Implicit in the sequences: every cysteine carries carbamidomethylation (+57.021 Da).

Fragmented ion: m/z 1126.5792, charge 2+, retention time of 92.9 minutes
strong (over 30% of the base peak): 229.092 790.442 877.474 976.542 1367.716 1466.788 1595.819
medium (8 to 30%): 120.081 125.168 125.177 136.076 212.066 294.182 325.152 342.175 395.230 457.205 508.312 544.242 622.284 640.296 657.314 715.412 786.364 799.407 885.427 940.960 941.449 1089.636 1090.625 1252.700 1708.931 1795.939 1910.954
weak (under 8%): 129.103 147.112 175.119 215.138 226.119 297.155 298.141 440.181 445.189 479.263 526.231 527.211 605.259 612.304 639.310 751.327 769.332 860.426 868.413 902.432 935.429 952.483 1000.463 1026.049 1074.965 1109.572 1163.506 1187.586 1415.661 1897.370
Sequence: NNIDSLEVDYLVSPNALTFK
Certainty: firm
Modified residues: none | Chemical formula: C101H158N24O34 | Precursor error: +2.9 ppm | Explained intensity: 77% | Backbone bonds with an ion: 16 of 19 | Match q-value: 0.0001 | Protein match: NAD-dependent epimerase/dehydratase domain-containing protein (AXG93_392s1180, A0A176WRN6) | Taxon: Marchantia polymorpha | Precursor neutral mass: 2251.144 Da
Peaks accounted for: Imm-F at 120.08, y1-H2O at 129.10, Imm-Y at 136.08, y1 at 147.11, b2-NH3 at 212.07, internal-LT at 215.14, b2 at 229.09, y2 at 294.18, b3-NH3 at 325.15, b3 at 342.18, y3 at 395.23, b4-NH3 at 440.18, internal-DSLE at 445.19, b4 at 457.21, y4 at 508.31, b5-H2O at 526.23, b5-NH3 at 527.21, b5 at 544.24, b6-H2O at 639.31, b6-NH3 at 640.30, b6 at 657.31, b7-NH3 at 769.33, b7 at 786.36, y7 at 790.44, b8-NH3 at 868.41, y8 at 877.47, b8 at 885.43, y9 at 976.54, b9 at 1000.46, y10 at 1089.64, b10 at 1163.51, y11 at 1252.70, y12 at 1367.72, y13 at 1466.79, y14 at 1595.82, y15 at 1708.93, y16 at 1795.94, y17 at 1910.95

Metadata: Taxon: Marchantia polymorpha. The sample: run type: fraction series; material: thallus with rhizoids; pooled conditions: Tak-1, Tak-2, Mpfer-1, Mpmri-1; extract: strong cation exchange fractionation; fraction: SCX fraction 7. Protease: trypsin. MS/MS on Q Exactive Plus, fragmentation by HCD.